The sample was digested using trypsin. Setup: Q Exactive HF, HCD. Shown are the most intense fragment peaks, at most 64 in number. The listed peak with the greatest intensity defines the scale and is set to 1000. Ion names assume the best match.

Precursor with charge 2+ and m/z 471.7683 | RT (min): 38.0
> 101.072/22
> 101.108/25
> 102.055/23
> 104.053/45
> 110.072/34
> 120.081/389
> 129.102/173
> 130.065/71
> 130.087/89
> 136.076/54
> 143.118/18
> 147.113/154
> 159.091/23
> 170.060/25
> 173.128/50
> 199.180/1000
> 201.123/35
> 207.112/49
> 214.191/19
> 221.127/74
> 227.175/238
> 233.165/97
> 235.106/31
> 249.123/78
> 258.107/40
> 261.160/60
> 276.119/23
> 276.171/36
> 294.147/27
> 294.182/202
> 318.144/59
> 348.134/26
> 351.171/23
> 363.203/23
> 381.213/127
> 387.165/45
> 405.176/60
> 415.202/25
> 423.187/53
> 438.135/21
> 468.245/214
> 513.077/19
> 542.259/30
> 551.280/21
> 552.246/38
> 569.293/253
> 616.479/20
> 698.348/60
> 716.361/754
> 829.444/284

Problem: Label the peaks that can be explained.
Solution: 147.113 (y(1) +K), 294.182 (y(2) +F), 381.213 (y(3) +S), 468.245 (y(4) +S), 569.293 (y(5) +T), 716.361 (y(6) +F), 829.444 (y(7) +L), 227.175 (b(2) +IL), 129.102 (y(1)-H2O), 130.087 (y(1)-NH3), 276.171 (y(2)-H2O), 363.203 (y(3)-H2O), 551.280 (y(5)-H2O), 698.348 (y(6)-H2O), 199.180 (a(2)), 207.112 (internal SF-CO), 221.127 (internal FT-CO), 233.165 (internal LF-CO), 235.106 (internal SF), 249.123 (internal FT), 258.107 (internal TSS-H2O), 261.160 (internal LF), 276.119 (internal TSS), 423.187 (internal FTSS), 101.108 (imm K), 120.081 (imm F)

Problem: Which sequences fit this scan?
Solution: ILFTSSFK 99%

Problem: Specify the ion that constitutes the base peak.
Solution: m/z 199.180 represents a(2), namely the first 2 residues (IL), charge 1+, minus CO.

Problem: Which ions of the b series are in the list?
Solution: b2.

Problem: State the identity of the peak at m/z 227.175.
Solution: The m/z 227.175 peak is b(2), meaning the first 2 residues (IL), charge 1+.